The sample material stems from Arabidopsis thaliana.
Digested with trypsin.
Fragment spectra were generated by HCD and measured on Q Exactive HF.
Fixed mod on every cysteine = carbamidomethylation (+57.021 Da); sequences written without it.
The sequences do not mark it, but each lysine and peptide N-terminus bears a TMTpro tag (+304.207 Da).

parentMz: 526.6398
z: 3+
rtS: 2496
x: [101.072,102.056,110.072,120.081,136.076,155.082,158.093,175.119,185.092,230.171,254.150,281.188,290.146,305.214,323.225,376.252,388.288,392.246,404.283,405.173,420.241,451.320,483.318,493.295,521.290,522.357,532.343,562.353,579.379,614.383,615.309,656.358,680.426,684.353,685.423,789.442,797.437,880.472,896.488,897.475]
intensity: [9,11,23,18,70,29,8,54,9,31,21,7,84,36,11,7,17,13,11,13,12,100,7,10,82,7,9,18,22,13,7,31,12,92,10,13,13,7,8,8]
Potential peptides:
- SEYITTQK 99%
Molecular formula: C58[13C]14H118N12[15N]4O22
Monoisotopic mass: 1576.8958 Da
Share of listed intensity explained: 55%
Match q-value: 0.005
Residues the ladder does not order: none
Fragment matches: {"y_1 +K": 451.320, "y_2 +Q": 579.379, "y_3 +T": 680.426, "b_1 +S": 392.246, "b_2 +E": 521.290, "b_3 +Y": 684.353, "b_4 +I": 797.437, "y_2-NH3": 562.353, "b_5-H2O": 880.472, "a_2": 493.295, "a_3": 656.358, "imm(Q)": 101.072, "imm(E)": 102.056, "imm(Y)": 136.076, "tag ion": 305.214}